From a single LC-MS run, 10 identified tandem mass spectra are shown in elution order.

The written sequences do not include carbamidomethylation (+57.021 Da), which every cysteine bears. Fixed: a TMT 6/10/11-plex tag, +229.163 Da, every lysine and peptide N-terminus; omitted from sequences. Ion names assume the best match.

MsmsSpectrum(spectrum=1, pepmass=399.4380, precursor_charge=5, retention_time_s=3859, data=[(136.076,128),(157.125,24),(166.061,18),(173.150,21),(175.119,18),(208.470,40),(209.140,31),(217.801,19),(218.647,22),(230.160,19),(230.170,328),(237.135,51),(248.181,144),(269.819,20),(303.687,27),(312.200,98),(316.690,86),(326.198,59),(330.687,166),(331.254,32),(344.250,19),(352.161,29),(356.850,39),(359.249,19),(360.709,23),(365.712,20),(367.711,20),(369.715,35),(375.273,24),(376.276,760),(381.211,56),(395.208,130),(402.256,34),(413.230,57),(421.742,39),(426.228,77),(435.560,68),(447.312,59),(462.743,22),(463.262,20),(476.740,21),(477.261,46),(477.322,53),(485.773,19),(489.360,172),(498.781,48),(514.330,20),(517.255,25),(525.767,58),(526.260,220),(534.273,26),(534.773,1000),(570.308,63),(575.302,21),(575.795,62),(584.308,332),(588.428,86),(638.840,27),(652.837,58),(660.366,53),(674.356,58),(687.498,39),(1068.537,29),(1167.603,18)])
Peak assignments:
| m/z | ion |
|---|---|
| 209.140 | int. VH-CO |
| 217.801 | b3^3 |
| 230.170 | intact tag |
| 237.135 | int. VH |
| 326.198 | b3^2 |
| 344.250 | y4^2 |
| 352.161 | int. DVH |
| 356.850 | b7^3 |
| 359.249 | y1-NH3 |
| 360.709 | b4-H2O^2 |
| 369.715 | b4^2 |
| 376.276 | y1 |
| 413.230 | b5^2 |
| 435.560 | b9^3 |
| 477.261 | b6^2 |
| 489.360 | y2 |
| 514.330 | b2 |
| 525.767 | b7-H2O^2 |
| 526.260 | b7-NH3^2 |
| 534.773 | b7^2 |
| 575.302 | b8-H2O^2 |
| 575.795 | b8-NH3^2 |
| 584.308 | b8^2 |
| 588.428 | y3 |
| 652.837 | b9^2 |
| 687.498 | y4 |
| 1068.537 | b7 |
| 1167.603 | b8 |
Potential peptides:
#1 RQHSSQDVHVVLK isolated at M+2: confident, 99%
Calculated monoisotopic mass: 1990.1478 Da | Residues whose order the peaks leave open: R1-Q2

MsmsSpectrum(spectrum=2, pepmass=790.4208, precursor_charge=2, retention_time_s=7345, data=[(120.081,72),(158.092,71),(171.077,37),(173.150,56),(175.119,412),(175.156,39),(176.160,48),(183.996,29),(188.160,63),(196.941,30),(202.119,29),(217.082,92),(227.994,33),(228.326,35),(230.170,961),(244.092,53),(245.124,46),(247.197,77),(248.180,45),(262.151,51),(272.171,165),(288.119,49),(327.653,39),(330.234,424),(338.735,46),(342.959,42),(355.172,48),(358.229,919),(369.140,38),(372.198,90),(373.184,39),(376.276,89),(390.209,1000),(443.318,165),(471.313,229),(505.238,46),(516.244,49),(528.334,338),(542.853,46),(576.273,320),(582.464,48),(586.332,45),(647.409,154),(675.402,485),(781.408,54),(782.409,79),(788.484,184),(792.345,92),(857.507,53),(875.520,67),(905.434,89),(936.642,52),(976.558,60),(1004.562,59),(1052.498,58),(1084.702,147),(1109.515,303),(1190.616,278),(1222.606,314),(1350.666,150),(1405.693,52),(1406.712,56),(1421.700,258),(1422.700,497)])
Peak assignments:
| m/z | ion |
|---|---|
| 120.081 | Imm-F |
| 158.092 | y1-NH3 |
| 175.119 | y1 |
| 217.082 | int. SE |
| 230.170 | intact tag |
| 244.092 | int. DQ |
| 245.124 | y2-NH3 |
| 262.151 | y2 |
| 288.119 | int. SEA |
| 330.234 | a1 |
| 358.229 | b1 |
| 372.198 | y3-H2O |
| 373.184 | y3-NH3 |
| 390.209 | y3 |
| 443.318 | a2 |
| 471.313 | b2 |
| 505.238 | y4 |
| 528.334 | b3 |
| 576.273 | y5 |
| 647.409 | a4 |
| 675.402 | b4 |
| 781.408 | prec-H2O^2 |
| 788.484 | b5 |
| 792.345 | y7 |
| 857.507 | b6-H2O |
| 875.520 | b6 |
| 905.434 | y8 |
| 1004.562 | b7 |
| 1052.498 | y9 |
| 1109.515 | y10 |
| 1190.616 | b9 |
| 1222.606 | y11 |
Potential peptides:
#1 QLGFISEADQSR: confident, 99%
Calculated monoisotopic mass: 1578.8205 Da | Residues whose order the peaks leave open: none

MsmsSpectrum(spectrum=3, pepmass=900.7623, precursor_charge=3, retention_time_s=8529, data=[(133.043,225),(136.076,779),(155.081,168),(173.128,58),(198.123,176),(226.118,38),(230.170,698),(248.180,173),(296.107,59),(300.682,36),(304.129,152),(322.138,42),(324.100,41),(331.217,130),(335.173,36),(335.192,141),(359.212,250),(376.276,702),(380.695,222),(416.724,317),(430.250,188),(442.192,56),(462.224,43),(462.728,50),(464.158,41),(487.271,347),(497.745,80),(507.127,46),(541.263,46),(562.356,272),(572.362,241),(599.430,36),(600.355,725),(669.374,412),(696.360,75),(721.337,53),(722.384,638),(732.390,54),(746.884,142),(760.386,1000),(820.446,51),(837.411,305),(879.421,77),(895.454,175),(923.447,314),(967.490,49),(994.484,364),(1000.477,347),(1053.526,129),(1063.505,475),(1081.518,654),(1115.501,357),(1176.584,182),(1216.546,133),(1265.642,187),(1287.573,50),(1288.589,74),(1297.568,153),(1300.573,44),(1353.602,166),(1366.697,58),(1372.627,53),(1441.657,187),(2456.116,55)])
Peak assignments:
| m/z | ion |
|---|---|
| 133.043 | Imm-C(cam) |
| 136.076 | Imm-Y |
| 230.170 | intact tag |
| 296.107 | int. CY-CO |
| 304.129 | int. YAS-H2O |
| 322.138 | int. YAS |
| 324.100 | int. CY |
| 331.217 | a1 |
| 359.212 | b1 |
| 376.276 | y1 |
| 430.250 | b2 |
| 487.271 | b3 |
| 562.356 | y2 |
| 572.362 | a4 |
| 600.355 | b4 |
| 722.384 | y3 |
| 732.390 | a5 |
| 760.386 | b5 |
| 837.411 | y4 |
| 895.454 | a6 |
| 923.447 | b6 |
| 994.484 | b7 |
| 1000.477 | y5 |
| 1053.526 | a8 |
| 1063.505 | b8-H2O |
| 1081.518 | b8 |
| 1115.501 | y6 |
| 1176.584 | b9-H2O |
| 1216.546 | y7 |
| 1265.642 | b10 |
| 1441.657 | y10-CH4SO |
Potential peptides:
#1 EAGICYASIAM[Oxidation]ATDYDCWK isolated at M+1: fairly confident, 90%
Calculated monoisotopic mass: 2698.2483 Da | Residues whose order the peaks leave open: I9-A10, M11-A12

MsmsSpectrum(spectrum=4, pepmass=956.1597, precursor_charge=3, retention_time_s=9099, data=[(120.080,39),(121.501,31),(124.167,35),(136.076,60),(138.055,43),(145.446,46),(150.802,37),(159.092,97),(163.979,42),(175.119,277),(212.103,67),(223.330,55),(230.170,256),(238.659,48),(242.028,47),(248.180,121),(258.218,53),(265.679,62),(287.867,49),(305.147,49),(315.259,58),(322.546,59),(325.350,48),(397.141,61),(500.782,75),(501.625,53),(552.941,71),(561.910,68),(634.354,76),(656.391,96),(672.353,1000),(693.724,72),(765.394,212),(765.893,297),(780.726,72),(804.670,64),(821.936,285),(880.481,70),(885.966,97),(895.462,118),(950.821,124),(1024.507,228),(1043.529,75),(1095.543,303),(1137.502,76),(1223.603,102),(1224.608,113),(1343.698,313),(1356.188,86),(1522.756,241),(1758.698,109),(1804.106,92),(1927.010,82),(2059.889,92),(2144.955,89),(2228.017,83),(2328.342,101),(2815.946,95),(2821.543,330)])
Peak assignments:
| m/z | ion |
|---|---|
| 120.080 | Imm-F |
| 159.092 | Imm-W |
| 175.119 | y1 |
| 230.170 | intact tag |
| 315.259 | a1 |
| 634.354 | y6 |
| 656.391 | b4-NH3 |
| 672.353 | b10^2 |
| 765.394 | b11^2 |
| 765.893 | b11^2+i |
| 821.936 | b12^2 |
| 885.966 | b13^2 |
| 895.462 | y8 |
| 1024.507 | y9 |
| 1095.543 | y10 |
| 1223.603 | y11 |
| 1224.608 | y11+i |
| 1343.698 | b10 |
| 1522.756 | y13 |
Potential peptides:
#1 LSSRPEEVTDWLQAENFSTATVR isolated at M+1: fairly confident, 90%
Calculated monoisotopic mass: 2864.4507 Da | Residues whose order the peaks leave open: L1-D10, N16-F17, S18-V22

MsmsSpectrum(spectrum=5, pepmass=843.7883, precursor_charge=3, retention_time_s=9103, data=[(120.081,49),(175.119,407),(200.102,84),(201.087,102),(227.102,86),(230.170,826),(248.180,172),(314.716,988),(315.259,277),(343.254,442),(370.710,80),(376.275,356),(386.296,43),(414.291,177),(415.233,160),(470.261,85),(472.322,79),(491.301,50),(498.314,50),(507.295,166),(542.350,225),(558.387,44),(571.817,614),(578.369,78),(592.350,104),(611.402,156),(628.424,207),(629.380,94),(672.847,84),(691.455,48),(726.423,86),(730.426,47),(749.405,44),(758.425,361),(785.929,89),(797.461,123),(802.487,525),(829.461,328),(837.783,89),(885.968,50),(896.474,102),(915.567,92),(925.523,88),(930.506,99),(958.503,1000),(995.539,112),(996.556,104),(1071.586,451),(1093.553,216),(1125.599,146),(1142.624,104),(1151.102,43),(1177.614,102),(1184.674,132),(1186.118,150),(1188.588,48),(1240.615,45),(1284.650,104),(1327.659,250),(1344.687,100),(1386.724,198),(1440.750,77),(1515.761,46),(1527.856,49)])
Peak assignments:
| m/z | ion |
|---|---|
| 175.119 | y1 |
| 200.102 | int. AQ |
| 201.087 | int. EA |
| 230.170 | intact tag |
| 314.716 | y5^2 |
| 315.259 | a1 |
| 343.254 | b1 |
| 386.296 | a2 |
| 414.291 | b2 |
| 498.314 | y4-NH3 |
| 507.295 | y9^2 |
| 542.350 | b3 |
| 571.817 | y10^2 |
| 611.402 | y5-NH3 |
| 628.424 | y5 |
| 629.380 | b4 |
| 672.847 | y12^2 |
| 726.423 | y6-NH3 |
| 730.426 | a5 |
| 758.425 | b5 |
| 785.929 | y14^2 |
| 797.461 | y7-NH3 |
| 829.461 | b6 |
| 837.783 | prec-NH3^3 |
| 885.968 | y16^2 |
| 925.523 | y8-NH3 |
| 930.506 | a7 |
| 958.503 | b7 |
| 996.556 | y9-NH3 |
| 1071.586 | b8 |
| 1093.553 | y20^2 |
| 1125.599 | y10-NH3 |
| 1142.624 | y10 |
| 1177.614 | b20^2 |
| 1184.674 | b9 |
| 1240.615 | y11-NH3 |
| 1327.659 | y12-NH3 |
| 1344.687 | y12 |
| 1386.724 | b11 |
| 1440.750 | y13-NH3 |
| 1515.761 | b12 |
Potential peptides:
#1 IAQSEAELISDEAQADLALRR isolated at M+1: confident, 99%
Calculated monoisotopic mass: 2527.3445 Da | Residues whose order the peaks leave open: S10-D11, A13-D16, L17-R20

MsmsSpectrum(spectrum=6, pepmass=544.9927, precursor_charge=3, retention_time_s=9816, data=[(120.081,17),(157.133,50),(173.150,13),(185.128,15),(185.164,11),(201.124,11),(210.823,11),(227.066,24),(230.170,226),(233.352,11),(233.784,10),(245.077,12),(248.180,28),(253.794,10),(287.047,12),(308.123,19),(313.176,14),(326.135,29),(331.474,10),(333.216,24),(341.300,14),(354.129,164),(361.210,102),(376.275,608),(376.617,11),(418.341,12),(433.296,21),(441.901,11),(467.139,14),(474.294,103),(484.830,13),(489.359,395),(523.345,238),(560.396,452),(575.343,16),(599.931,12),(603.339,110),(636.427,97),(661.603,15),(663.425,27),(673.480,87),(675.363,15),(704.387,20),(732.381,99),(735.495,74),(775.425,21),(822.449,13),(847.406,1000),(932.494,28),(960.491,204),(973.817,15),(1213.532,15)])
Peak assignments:
| m/z | ion |
|---|---|
| 157.133 | int. LA-CO |
| 185.128 | int. LA |
| 227.066 | int. ED-H2O |
| 230.170 | intact tag |
| 245.077 | int. ED |
| 333.216 | a1 |
| 361.210 | b1 |
| 376.275 | y1 |
| 474.294 | b2 |
| 489.359 | y2 |
| 560.396 | y3 |
| 575.343 | a3 |
| 603.339 | b3 |
| 673.480 | y4 |
| 704.387 | a4 |
| 732.381 | b4 |
| 847.406 | b5 |
| 932.494 | a6 |
| 960.491 | b6 |
Potential peptides:
#1 MLEEDLLALK: confident, 99%
Calculated monoisotopic mass: 1631.9574 Da | Residues whose order the peaks leave open: none

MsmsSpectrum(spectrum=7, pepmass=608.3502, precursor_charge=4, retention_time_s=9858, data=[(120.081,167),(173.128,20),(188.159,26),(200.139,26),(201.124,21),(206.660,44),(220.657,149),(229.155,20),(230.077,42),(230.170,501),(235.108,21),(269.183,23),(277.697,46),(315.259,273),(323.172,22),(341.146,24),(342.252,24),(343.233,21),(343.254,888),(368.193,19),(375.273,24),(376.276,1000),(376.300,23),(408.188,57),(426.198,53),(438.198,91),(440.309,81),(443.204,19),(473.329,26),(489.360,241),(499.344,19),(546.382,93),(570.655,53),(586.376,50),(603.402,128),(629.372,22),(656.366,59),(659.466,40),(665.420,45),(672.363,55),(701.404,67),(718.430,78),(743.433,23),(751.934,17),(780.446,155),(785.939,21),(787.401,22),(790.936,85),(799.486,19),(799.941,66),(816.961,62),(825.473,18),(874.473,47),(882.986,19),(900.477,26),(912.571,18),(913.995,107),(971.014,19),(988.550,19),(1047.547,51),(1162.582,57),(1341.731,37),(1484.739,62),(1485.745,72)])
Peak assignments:
| m/z | ion |
|---|---|
| 120.081 | Imm-F |
| 173.128 | int. LS-CO |
| 201.124 | int. LS |
| 230.077 | int. DN |
| 230.170 | intact tag |
| 315.259 | a1 |
| 323.172 | int. PPQ |
| 341.146 | int. PQD |
| 343.254 | b1 |
| 376.276 | y1 |
| 438.198 | int. PPQD |
| 440.309 | b2 |
| 489.360 | y2 |
| 586.376 | y3-NH3 |
| 603.402 | y3 |
| 629.372 | y9-NH3^2 |
| 656.366 | b9^2 |
| 665.420 | b4 |
| 701.404 | y4-NH3 |
| 718.430 | y4 |
| 743.433 | y11-NH3^2 |
| 751.934 | y11^2 |
| 780.446 | b5 |
| 790.936 | b12-H2O^2 |
| 799.941 | b12^2 |
| 816.961 | y12-NH3^2 |
| 825.473 | y12^2 |
| 874.473 | y13-NH3^2 |
| 882.986 | y13^2 |
| 913.995 | b14^2 |
| 971.014 | b15^2 |
| 988.550 | y7-NH3 |
Potential peptides:
#1 LPPQDFLDRLSSLDNLK isolated at M+1: confident, 99%
Calculated monoisotopic mass: 2428.3732 Da | Residues whose order the peaks leave open: P3-Q4, L7-R9, L10-S12

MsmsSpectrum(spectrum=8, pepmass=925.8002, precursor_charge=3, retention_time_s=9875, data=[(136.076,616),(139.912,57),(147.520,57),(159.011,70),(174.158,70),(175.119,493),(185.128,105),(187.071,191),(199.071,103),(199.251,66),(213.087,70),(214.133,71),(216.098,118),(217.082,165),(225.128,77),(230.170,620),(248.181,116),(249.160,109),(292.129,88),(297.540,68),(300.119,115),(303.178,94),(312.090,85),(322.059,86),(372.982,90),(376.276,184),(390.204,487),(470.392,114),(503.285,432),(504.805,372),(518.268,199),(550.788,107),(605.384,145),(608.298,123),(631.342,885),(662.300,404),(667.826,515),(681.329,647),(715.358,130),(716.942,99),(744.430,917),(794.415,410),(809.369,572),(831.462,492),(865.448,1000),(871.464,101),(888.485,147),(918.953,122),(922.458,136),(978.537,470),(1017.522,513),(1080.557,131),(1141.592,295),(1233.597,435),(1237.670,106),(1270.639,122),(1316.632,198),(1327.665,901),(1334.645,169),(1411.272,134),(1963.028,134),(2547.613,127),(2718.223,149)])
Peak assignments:
| m/z | ion |
|---|---|
| 136.076 | Imm-Y |
| 175.119 | y1 |
| 185.128 | int. IA |
| 187.071 | int. GE |
| 199.071 | int. TD-H2O |
| 216.098 | int. QS |
| 217.082 | int. TD |
| 230.170 | intact tag |
| 292.129 | int. YQ |
| 303.178 | y2 |
| 390.204 | b1 |
| 503.285 | b2 |
| 518.268 | y4 |
| 631.342 | b3 |
| 681.329 | y5 |
| 715.358 | y19^3 |
| 744.430 | b4 |
| 794.415 | y6 |
| 831.462 | b5 |
| 865.448 | y7 |
| 888.485 | b6 |
| 978.537 | y8 |
| 1017.522 | b7 |
| 1141.592 | y9 |
| 1233.597 | b9 |
| 1270.639 | y10 |
| 1316.632 | b10-H2O |
| 1327.665 | y11 |
| 1334.645 | b10 |
Potential peptides:
#1 CIQLSGETDTIGEYIALYQSQR isolated at M+1: confident, 99%
Calculated monoisotopic mass: 2773.3796 Da | Residues whose order the peaks leave open: T8-D9, Q19-S20

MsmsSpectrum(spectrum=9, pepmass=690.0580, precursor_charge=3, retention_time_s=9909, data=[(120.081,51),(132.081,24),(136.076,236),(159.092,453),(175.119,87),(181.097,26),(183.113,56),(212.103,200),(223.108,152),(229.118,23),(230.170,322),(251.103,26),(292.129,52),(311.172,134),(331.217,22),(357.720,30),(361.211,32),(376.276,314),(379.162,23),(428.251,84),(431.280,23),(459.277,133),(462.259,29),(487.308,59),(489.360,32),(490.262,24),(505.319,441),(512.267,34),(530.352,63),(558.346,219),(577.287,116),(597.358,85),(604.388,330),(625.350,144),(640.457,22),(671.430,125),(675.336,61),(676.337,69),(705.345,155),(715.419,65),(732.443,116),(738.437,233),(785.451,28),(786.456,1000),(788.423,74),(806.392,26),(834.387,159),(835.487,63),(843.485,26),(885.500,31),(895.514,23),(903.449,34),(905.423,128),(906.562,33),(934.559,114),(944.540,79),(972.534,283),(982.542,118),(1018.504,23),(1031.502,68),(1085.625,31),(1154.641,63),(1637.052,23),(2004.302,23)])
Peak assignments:
| m/z | ion |
|---|---|
| 136.076 | Imm-Y |
| 159.092 | Imm-W |
| 223.108 | int. SY-CO |
| 229.118 | int. LD |
| 230.170 | intact tag |
| 251.103 | int. SY |
| 292.129 | int. YQ |
| 331.217 | b1 |
| 357.720 | y4-H2O^2 |
| 376.276 | y1 |
| 379.162 | int. SYQ |
| 431.280 | a2 |
| 459.277 | b2 |
| 487.308 | y2-H2O |
| 505.319 | y2 |
| 530.352 | a3 |
| 558.346 | b3 |
| 604.388 | y3 |
| 671.430 | b4 |
| 715.419 | y4-NH3 |
| 732.443 | y4 |
| 786.456 | b5 |
| 895.514 | y5 |
| 944.540 | a6 |
| 972.534 | b6 |
| 982.542 | y6 |
| 1085.625 | b7 |
| 1154.641 | b8-H2O |
Potential peptides:
#1 TQVLDWISYQVEK isolated at M+1: confident, 99%
Calculated monoisotopic mass: 2066.1454 Da | Residues whose order the peaks leave open: none

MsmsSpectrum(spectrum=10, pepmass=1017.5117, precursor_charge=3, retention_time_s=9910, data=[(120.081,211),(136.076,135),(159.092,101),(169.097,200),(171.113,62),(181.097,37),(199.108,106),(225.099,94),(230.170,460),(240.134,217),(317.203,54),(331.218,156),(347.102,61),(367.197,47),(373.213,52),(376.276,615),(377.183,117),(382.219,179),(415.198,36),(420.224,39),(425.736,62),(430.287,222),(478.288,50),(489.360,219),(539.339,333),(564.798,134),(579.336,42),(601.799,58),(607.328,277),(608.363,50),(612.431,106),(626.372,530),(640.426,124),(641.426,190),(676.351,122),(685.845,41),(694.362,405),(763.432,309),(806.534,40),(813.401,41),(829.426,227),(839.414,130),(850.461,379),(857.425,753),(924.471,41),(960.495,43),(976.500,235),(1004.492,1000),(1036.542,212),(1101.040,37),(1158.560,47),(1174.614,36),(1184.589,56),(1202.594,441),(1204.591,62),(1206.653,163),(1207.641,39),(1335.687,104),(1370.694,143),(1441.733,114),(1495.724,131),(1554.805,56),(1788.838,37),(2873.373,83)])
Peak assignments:
| m/z | ion |
|---|---|
| 120.081 | Imm-F |
| 136.076 | Imm-Y |
| 159.092 | Imm-W |
| 169.097 | int. PA |
| 171.113 | int. GL |
| 181.097 | int. PT-H2O |
| 199.108 | int. PT |
| 225.099 | int. SH |
| 230.170 | intact tag |
| 240.134 | int. PAA |
| 331.218 | b1 |
| 347.102 | int. CEG |
| 367.197 | int. PTPA |
| 373.213 | y4-H2O^2 |
| 376.276 | y1 |
| 382.219 | y4^2 |
| 425.736 | y5^2 |
| 478.288 | b2 |
| 539.339 | y2 |
| 579.336 | a3 |
| 607.328 | b3 |
| 608.363 | y3-H2O |
| 626.372 | y3 |
| 676.351 | b4-H2O |
| 694.362 | b4 |
| 763.432 | y4 |
| 829.426 | a5 |
| 839.414 | b5-H2O |
| 850.461 | y5 |
| 857.425 | b5 |
| 924.471 | y14^2 |
| 976.500 | a6 |
| 1004.492 | b6 |
| 1036.542 | y6 |
| 1184.589 | b8-H2O |
| 1202.594 | b8 |
| 1206.653 | y8 |
| 1335.687 | y9 |
| 1370.694 | b10 |
| 1441.733 | b11 |
| 1495.724 | y10 |
| 1554.805 | b12 |
Potential peptides:
#1 TFESYFPTPAALCEGLWSHSYK isolated at M+1: confident, 99%
Calculated monoisotopic mass: 3048.5097 Da | Residues whose order the peaks leave open: P7-T8, P9-A10, G15-L16

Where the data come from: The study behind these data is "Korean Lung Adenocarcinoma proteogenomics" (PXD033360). Source species: Homo sapiens. Experimental condition: material: lung tissue; clinical group: never-smoker lung adenocarcinoma without EGFR or ALK alteration; extract: tryptic peptides, high-pH reversed-phase fraction, global proteome; fraction: 12. Protein cleavage by trypsin. Spectra were recorded on Q Exactive using HCD fragmentation.